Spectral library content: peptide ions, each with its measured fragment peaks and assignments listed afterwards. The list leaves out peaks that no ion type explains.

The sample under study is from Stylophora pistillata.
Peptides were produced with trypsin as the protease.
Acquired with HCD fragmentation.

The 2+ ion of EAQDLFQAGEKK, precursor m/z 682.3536
(120.08 93) "imm F"
(129.10 100) "y(1)-H2O"
(130.09 22) "y(1)-NH3"
(147.11 46) "y(1)"
(173.09 33) "a(2)"
(183.08 19) "b(2)-H2O"
(275.21 16) "y(2)"
(311.14 23) "b(3)-H2O"
(426.16 37) "b(4)-H2O"
(461.27 15) "y(4)"
(532.31 20) "y(5)"
(573.80 18) "y(10)-NH3++"
(609.31 30) "y(11)-NH3++"
(642.35 21) "y(6)-H2O"
(643.35 30) "y(6)-NH3"
(660.38 16) "y(6)"
(673.34 52) "precursor-H2O++"
(789.42 23) "y(7)-H2O"
(807.44 60) "y(7)"
(920.53 27) "y(8)"
(1035.55 46) "y(9)"
Estimated probability: 90%

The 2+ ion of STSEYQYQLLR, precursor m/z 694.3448
(136.08 39) "imm Y"
(161.09 30) "a(2)"
(171.08 27) "b(2)-H2O"
(175.12 49) "y(1)"
(189.09 46) "b(2)"
(199.07 10) "int(SE-H2O)"
(217.08 29) "int(SE)"
(242.15 20) "int(QL)"
(258.11 30) "b(3)-H2O"
(288.20 23) "y(2)"
(292.13 19) "int(YQ)"
(362.14 7) "int(SEY-H2O)"
(380.14 9) "int(SEY)"
(387.15 17) "b(4)-H2O"
(401.29 21) "y(3)"
(405.16 10) "b(4)"
(492.27 7) "y(7)++"
(529.35 31) "y(4)"
(692.41 79) "y(5)"
(803.44 12) "y(6)-NH3"
(820.47 83) "y(6)"
(983.53 100) "y(7)"
(1112.57 30) "y(8)"
(1199.60 67) "y(9)"
Estimated probability: 99%

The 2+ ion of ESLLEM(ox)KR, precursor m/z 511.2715
(175.12 57) "y(1)"
(189.09 12) "a(2)"
(199.07 45) "b(2)-H2O"
(217.08 30) "b(2)"
(312.16 27) "b(3)-H2O"
(330.17 10) "b(3)"
(346.69 35) "y(5)++"
(386.25 24) "y(3)-CH4SO"
(403.24 39) "y(6)++"
(446.75 24) "y(7)++"
(450.25 22) "y(3)"
(502.26 100) "precursor-H2O++"
(515.30 55) "y(4)-CH4SO"
(579.29 81) "y(4)"
(628.38 47) "y(5)-CH4SO"
(692.38 76) "y(5)"
(805.46 21) "y(6)"
Estimated probability: 99%